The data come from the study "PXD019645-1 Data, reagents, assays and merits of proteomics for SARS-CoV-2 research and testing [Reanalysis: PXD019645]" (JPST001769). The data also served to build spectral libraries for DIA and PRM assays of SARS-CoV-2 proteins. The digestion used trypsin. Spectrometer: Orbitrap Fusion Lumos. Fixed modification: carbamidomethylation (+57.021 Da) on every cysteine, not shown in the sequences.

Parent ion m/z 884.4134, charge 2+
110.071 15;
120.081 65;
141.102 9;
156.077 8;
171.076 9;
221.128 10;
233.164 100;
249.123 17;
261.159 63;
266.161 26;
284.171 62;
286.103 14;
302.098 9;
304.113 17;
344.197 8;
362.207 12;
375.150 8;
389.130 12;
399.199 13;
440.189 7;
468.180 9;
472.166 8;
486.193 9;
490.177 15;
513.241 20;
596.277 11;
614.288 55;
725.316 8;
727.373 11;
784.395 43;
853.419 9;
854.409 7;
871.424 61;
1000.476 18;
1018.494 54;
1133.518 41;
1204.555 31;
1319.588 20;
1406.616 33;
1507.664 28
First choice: IFTSDADFSGITNDHK, probability 0.99
PTMs: none
Error: +0.6 ppm
Backbone bonds with an ion: 13 of 15
Stretches of unproven order: I1-F2, H15-K16
Annotation: 284.171 is y2 +HK, 399.199 is y3 +D, 513.241 is y4 +N, 614.288 is y5 +T, 727.373 is y6 +I, 784.395 is y7 +G, 871.424 is y8 +S, 1018.494 is y9 +F, 1133.518 is y10 +D, 1204.555 is y11 +A, 1319.588 is y12 +D, 1406.616 is y13 +S, 1507.664 is y14 +T, 261.159 is b2 +IF, 362.207 is b3 +T, 266.161 is y2-H2O, 596.277 is y5-H2O, 853.419 is y8-H2O, 1000.476 is y9-H2O, 344.197 is b3-H2O, 233.164 is a2, 221.128 is internal FT-CO, 249.123 is internal FT, 286.103 is internal TSD-H2O, 302.098 is internal DAD, 304.113 is internal TSD, 375.150 is internal TSDA, 389.130 is internal SDAD, 468.180 is internal TNDH, 110.071 is H immonium, 120.081 is F immonium